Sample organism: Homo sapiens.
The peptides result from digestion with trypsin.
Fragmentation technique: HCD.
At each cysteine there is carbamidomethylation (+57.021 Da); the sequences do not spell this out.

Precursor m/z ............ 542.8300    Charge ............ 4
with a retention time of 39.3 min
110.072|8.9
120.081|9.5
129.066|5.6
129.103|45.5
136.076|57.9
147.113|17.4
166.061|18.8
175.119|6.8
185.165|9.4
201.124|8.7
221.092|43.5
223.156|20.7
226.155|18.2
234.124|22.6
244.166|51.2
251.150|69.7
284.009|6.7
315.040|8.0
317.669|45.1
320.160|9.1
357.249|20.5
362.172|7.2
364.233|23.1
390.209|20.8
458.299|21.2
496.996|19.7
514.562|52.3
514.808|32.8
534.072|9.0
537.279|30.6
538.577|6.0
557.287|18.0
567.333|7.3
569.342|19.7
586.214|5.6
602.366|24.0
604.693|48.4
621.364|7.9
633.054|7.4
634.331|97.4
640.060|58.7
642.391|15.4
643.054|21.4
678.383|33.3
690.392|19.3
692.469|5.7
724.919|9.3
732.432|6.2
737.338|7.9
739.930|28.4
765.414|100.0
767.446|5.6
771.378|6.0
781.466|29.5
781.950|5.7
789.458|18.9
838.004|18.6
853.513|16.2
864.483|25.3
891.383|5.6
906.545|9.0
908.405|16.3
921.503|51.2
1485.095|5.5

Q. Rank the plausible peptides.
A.
1. LHIVKVVAKKYRNFDIPK [strong]

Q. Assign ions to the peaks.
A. 251.150 b2, 640.060 y16(3+), 136.076 imm Y, 514.562 y17(4+), 244.166 y2, 604.693 b15(3+), 129.103 y1-H2O, 514.808 y17(4+) iso1, 739.930 y12(2+), 602.366 y15(3+), 364.233 b3, 223.156 a2, 357.249 y3, 569.342 y14(3+), 690.392 y11(2+), 789.458 y13(2+), 226.155 y2-H2O, 147.113 y1, 853.513 y14(2+), 642.391 b16(3+), 120.081 imm F, 906.545 b15(2+), 110.072 imm H, 538.577 parent-NH3(4+)